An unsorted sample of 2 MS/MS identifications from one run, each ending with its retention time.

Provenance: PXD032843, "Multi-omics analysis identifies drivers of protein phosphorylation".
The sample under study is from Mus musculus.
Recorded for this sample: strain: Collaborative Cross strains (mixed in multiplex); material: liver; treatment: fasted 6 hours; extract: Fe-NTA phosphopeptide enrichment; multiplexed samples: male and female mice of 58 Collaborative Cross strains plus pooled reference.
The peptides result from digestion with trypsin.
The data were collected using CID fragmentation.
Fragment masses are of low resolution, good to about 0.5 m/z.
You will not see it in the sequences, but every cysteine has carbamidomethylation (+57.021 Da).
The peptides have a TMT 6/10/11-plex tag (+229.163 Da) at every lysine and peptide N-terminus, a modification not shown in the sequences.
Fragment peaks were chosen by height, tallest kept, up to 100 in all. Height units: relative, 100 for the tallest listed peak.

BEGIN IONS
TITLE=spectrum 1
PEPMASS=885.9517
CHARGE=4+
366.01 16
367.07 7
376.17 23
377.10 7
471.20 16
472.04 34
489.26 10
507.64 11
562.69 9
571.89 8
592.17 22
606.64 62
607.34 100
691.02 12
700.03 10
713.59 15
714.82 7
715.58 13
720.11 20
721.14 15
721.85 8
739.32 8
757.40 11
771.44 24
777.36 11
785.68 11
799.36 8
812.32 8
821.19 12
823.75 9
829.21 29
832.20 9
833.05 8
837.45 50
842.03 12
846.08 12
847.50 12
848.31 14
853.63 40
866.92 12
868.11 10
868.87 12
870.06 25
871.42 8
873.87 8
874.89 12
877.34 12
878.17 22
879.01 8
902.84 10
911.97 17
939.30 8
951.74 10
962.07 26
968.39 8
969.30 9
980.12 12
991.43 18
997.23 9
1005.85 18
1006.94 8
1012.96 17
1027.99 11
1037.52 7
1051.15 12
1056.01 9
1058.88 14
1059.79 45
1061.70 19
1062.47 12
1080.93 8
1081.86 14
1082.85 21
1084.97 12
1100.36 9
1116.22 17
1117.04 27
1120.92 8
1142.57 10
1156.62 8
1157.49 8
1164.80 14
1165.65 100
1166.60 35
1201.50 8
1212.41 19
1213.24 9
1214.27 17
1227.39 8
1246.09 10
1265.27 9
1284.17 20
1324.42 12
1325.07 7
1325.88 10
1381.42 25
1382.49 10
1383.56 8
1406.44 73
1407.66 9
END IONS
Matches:
  GGQEVGNAAQAPAPAAS[Phospho]PPPEGPVLTFQSEK (high)
Ion assignments: y1 at 376.17, y3 at 592.17, y4 at 720.11, y6 at 968.39, y18^2+ at 1080.93, b3 at 472.04, b11 at 1212.41, b11^2+ at 606.64, y1 M+1 at 377.10, b11 M+1 at 1213.24
RT (min): 108.7

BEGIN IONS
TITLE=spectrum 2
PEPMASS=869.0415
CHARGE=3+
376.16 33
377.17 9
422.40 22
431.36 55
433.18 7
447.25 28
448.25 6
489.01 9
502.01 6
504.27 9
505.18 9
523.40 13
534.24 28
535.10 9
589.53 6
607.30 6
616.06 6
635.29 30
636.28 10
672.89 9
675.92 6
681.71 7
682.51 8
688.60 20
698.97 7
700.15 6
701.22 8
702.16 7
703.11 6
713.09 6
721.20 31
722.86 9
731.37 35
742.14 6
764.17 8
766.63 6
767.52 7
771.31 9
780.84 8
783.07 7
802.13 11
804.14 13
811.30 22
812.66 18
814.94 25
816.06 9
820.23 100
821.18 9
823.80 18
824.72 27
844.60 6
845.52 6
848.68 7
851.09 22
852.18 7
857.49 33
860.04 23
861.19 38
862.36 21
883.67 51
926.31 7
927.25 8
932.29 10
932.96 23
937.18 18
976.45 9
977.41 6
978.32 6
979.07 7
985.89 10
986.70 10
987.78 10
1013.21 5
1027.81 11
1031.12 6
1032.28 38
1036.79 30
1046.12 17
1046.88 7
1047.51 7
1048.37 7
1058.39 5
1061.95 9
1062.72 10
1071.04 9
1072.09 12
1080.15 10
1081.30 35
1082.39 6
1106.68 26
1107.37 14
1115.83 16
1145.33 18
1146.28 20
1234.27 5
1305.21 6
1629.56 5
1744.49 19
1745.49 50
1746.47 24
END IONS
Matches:
  AGEEDEGEVDS[Phospho]DSDPETSAK (fairly high)
Ion assignments: y1 at 376.16, y2 at 447.25, y3 at 534.24, y4 at 635.29, y5 at 764.17, y6 at 861.19, y6^2+ at 431.36, y7 at 976.45, y14 at 1745.49, b4 at 616.06, b9 at 1145.33, b13 at 1629.56, b14 at 1744.49, b16^2+ at 985.89, b17^2+ at 1036.79, b18^2+ at 1080.15, y11-H3PO4^2+ at 681.71, b12-H3PO4^2+ at 722.86, b14-H3PO4^2+ at 823.80, b18-H3PO4^2+ at 1031.12, b18-H2O^2+ at 1071.04, y1 M+1 at 377.17, y2 M+1 at 448.25, y3 M+1 at 535.10, y4 M+1 at 636.28, y6 M+1 at 862.36, y7 M+1 at 977.41, y14 M+1 at 1746.47
RT (min): 26.5